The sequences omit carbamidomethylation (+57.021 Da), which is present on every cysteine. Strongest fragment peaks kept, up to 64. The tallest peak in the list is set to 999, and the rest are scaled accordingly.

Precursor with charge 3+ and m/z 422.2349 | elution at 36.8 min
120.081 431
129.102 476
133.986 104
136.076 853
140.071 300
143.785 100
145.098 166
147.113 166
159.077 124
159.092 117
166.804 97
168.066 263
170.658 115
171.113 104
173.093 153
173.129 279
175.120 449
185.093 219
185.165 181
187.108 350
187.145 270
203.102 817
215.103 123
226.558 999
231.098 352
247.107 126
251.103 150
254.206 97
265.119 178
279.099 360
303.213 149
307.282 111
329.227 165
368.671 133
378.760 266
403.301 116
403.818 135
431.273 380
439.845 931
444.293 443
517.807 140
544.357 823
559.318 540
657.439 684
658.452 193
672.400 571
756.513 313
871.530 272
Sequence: TEYDVILQKR
Estimated probability: 0.99
Modifications: none | Chemical formula: C56H93N15O18 | Monoisotopic mass: 1263.6823 Da | Mass error: +0.4 ppm | Explained intensity: 38% | Bond coverage: 8 of 9 | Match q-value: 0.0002 | Precursor neutral mass: 1263.683 Da | Order taken from the database: T1-E2
Fragment assignments: 136.076 (immonium Y); 175.120 (y(1)); 203.102 (a(2)); 231.098 (b(2)); 303.213 (y(2)); 329.227 (y(5)++); 378.760 (y(6)++); 431.273 (y(3)); 517.807 (y(8)++); 544.357 (y(4)); 657.439 (y(5)); 756.513 (y(6)); 871.530 (y(7))

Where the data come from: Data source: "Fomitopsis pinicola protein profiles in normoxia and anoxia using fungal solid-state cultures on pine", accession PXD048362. The sample was obtained from Fomitopsis pinicola. Cleaved with trypsin. Spectra were acquired on Orbitrap Exploris 480.